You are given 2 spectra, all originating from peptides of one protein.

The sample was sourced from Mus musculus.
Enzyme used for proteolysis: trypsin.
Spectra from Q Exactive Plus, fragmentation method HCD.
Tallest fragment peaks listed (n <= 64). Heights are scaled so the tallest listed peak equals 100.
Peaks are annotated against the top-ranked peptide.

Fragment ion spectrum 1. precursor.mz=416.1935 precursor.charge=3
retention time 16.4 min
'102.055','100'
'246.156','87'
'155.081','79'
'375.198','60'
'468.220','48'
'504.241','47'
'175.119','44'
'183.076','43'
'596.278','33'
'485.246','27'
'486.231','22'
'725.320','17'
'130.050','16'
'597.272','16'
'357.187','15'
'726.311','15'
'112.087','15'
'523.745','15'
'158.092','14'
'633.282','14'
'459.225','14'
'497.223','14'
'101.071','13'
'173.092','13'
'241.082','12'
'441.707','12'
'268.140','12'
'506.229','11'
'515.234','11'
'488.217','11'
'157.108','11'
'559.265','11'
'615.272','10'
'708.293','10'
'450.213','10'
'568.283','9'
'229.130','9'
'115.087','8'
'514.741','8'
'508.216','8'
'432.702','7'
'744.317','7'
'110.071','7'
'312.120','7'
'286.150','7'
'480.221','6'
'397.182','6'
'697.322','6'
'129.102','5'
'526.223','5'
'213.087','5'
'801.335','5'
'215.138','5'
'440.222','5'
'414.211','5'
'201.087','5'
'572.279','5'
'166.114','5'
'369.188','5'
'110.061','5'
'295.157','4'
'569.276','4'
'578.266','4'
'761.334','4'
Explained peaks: 175.12 = y_1 +R, 246.16 = y_2 +A, 375.20 = y_3 +E, 504.24 = y_4 +E, 633.28 = y_5 +E, 761.33 = y_6 +Q, 459.23 = y_7^2+ +R, 523.75 = y_8^2+ +E, 559.27 = y_9^2+ +A, 201.09 = b_2 +EA, 486.23 = b_4 +ER, 157.11 = y_1-H2O, 158.09 = y_1-NH3, 229.13 = y_2-NH3, 357.19 = y_3-H2O, 615.27 = y_5-H2O, 744.32 = y_6-NH3, 514.74 = y_8-H2O^2+, 515.23 = y_8-NH3^2+, 183.08 = b_2-H2O, 312.12 = b_3-H2O, 468.22 = b_4-H2O, 596.28 = b_5-H2O, 725.32 = b_6-H2O, 726.31 = b_6-NH3, 102.06 = a_1, 173.09 = a_2, 268.14 = internal ER-H2O, 286.15 = internal ER, 414.21 = internal ERQ, 485.25 = internal AERQ, 101.07 = Imm-Q, 112.09 = Imm-R-NH3
Shortlist:
* EAERQEEEAR	very high, 99%

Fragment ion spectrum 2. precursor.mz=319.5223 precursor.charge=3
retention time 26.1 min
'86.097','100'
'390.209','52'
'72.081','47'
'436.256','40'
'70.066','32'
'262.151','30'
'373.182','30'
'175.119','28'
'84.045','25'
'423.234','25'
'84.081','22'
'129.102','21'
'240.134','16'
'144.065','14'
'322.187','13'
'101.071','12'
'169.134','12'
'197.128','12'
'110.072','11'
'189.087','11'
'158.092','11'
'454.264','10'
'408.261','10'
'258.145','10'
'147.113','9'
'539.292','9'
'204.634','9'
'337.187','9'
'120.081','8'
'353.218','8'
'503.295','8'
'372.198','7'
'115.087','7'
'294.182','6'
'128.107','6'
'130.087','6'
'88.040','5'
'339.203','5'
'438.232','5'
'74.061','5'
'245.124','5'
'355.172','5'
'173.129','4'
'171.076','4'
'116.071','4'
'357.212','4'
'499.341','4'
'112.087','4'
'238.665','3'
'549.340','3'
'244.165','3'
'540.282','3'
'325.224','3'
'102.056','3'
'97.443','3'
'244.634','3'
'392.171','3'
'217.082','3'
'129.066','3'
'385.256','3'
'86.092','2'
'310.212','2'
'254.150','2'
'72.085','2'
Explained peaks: 175.12 = y_1 +R, 262.15 = y_2 +S, 390.21 = y_3 +Q, 503.30 = y_4 +L, 258.15 = b_2 +EK, 454.26 = b_4 +PV, 158.09 = y_1-NH3, 245.12 = y_2-NH3, 372.20 = y_3-H2O, 373.18 = y_3-NH3, 240.13 = b_2-H2O, 337.19 = b_3-H2O, 436.26 = b_4-H2O, 549.34 = b_5-H2O, 339.20 = b_6-H2O^2+, 102.06 = a_1, 169.13 = internal PV-CO, 197.13 = internal PV, 310.21 = internal PVL, 325.22 = internal KPV, 70.07 = Imm-P, 72.08 = Imm-V, 84.05 = Imm-E-H2O, 84.08 = Imm-K-NH3, 86.10 = Imm-L/I, 101.07 = Imm-Q, 112.09 = Imm-R-NH3
Shortlist:
* EKPVLQSR	very high, 99%

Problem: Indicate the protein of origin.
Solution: Capping protein-inhibiting regulator of actin dynamics (Cracd, Q5PR69).

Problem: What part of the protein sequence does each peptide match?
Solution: EAERQEEEAR (365-374), EKPVLQSR (1121-1128).

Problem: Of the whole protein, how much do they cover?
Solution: Covered residues: 18/1291 (1%).